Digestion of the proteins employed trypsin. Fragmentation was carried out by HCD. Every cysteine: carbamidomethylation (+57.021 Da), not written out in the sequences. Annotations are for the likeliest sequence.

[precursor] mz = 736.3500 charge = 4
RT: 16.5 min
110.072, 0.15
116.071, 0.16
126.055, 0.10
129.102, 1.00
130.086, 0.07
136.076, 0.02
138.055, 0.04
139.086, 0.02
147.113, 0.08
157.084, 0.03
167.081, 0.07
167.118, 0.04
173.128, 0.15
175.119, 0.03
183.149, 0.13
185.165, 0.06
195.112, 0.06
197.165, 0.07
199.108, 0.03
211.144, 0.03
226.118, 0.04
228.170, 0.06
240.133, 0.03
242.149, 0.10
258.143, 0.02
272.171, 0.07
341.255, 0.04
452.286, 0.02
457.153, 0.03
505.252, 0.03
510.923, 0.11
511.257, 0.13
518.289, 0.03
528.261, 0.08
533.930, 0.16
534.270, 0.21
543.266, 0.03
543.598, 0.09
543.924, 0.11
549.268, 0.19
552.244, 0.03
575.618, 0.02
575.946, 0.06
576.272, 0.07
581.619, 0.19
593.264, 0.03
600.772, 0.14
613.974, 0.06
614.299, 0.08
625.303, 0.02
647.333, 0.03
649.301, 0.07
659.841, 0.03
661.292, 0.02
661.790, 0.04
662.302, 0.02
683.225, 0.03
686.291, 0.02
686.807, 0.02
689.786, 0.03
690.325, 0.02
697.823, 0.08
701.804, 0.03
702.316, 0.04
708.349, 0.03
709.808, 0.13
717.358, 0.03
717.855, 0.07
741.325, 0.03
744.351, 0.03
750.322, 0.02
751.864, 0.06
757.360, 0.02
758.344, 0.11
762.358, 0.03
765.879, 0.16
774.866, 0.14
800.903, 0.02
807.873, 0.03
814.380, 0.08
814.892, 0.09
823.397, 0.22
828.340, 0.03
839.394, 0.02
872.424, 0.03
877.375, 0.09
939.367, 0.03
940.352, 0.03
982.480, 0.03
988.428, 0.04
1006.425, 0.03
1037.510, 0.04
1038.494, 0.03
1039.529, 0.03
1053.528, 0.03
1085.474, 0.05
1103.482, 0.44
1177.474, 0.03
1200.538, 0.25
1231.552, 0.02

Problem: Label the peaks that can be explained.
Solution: {"110.072": "Imm-H", "129.102": "y1-H2O", "130.086": "y1-NH3", "147.113": "y1", "211.144": "b2-NH3", "228.170": "b2", "258.143": "y2-H2O", "341.255": "b3", "452.286": "b4-NH3", "457.153": "internal-PEDD", "518.289": "y4", "549.268": "b13 3+", "552.244": "y9 2+", "581.619": "b14 3+", "600.772": "y10 2+", "613.974": "b15 3+", "647.333": "y5", "649.301": "y11 2+", "659.841": "b10 2+", "697.823": "y12 2+", "708.349": "b11-H2O 2+", "717.358": "b11 2+", "744.351": "y6-H2O", "762.358": "y6", "774.866": "b12 2+", "814.380": "b13-H2O 2+", "814.892": "b13-NH3 2+", "823.397": "b13 2+", "877.375": "y7", "988.428": "y8-H2O", "1006.425": "y8", "1053.528": "b8", "1085.474": "y9-H2O", "1103.482": "y9", "1200.538": "y10"}

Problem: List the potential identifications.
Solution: KVIQWCTHHKDDPPPPEDDENKEK - 99%